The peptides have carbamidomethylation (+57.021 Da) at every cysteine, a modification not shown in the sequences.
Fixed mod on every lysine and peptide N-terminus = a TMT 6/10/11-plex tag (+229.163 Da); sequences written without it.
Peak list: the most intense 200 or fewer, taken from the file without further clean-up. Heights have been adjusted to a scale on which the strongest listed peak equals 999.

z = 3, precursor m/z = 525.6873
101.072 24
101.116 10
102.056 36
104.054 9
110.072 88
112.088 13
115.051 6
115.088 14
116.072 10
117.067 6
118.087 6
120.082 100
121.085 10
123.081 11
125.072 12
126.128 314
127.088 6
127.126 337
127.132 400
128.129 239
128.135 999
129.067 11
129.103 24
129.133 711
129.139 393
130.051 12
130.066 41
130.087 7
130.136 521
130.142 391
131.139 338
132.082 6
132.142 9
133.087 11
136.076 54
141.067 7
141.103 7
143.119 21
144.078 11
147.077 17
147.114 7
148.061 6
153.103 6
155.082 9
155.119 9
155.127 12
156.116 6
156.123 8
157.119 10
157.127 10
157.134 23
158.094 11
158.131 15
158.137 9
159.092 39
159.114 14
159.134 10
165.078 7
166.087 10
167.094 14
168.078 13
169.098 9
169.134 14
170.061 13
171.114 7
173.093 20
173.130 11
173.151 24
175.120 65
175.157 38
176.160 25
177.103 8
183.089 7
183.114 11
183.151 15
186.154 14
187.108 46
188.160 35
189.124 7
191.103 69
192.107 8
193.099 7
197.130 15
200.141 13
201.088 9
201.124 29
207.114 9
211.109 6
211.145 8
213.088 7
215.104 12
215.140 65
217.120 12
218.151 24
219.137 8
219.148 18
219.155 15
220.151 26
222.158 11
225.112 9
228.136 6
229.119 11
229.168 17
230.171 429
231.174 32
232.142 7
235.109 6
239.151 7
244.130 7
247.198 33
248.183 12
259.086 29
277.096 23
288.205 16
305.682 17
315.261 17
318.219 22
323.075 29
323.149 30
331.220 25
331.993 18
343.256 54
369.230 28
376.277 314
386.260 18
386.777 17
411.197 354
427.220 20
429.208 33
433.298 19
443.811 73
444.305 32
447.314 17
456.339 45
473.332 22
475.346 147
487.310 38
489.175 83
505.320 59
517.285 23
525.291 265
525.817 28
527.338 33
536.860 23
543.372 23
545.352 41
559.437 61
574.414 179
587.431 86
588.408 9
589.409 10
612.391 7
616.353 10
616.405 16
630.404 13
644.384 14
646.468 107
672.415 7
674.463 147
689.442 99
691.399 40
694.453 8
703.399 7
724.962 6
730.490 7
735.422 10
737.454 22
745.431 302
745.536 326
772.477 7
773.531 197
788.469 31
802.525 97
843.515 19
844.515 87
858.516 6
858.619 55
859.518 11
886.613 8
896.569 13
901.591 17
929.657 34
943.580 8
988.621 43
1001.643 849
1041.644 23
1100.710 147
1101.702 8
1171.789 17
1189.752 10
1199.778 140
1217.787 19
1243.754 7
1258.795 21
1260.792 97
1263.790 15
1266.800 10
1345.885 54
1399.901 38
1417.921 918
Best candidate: KSVLDVVK, 99%
Modified residues: only the fixed ones; Theoretical neutral mass: 1574.0376 Da; Explained intensity: 63%; Species: Cupriavidus necator; Order not shown by the fragments: none
Peak identities: y1 at 376.277; y2 at 475.346; y3 at 574.414; y4 at 689.442; y5 at 802.525; y6 at 901.591; y7 at 988.621; b1 at 587.431; b2 at 674.463; b3 at 773.531; b4 at 886.613; b4++ at 443.811; b5 at 1001.643; b6 at 1100.710; b7 at 1199.778; y4-NH3 at 672.415; a1 at 559.437; a2 at 646.468; a3 at 745.536; a4 at 858.619; a7 at 1171.789; internal SV-CO at 159.114; internal SV-H2O at 169.098; internal SV at 187.108; internal LD-CO at 201.124; internal DV at 215.104; internal LD at 229.119; intact tag at 230.171; tag reporter at 126.128; tag reporter at 127.126; tag reporter at 127.132; tag reporter at 128.129; tag reporter at 128.135; tag reporter at 129.133; tag reporter at 129.139; tag reporter at 130.136; tag reporter at 130.142; tag reporter at 131.139; tag reporter 13C at 132.142; intact tag 13C at 231.174

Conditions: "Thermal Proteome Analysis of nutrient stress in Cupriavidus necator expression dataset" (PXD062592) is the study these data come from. The sample material stems from Cupriavidus necator H16. Recorded for this sample: strain: H16; material: cells. Enzymatic digestion was performed using trypsin. Source instrument: Q Exactive. Fragment m/z values are singly charged equivalents where a charge could be assigned, and as recorded otherwise.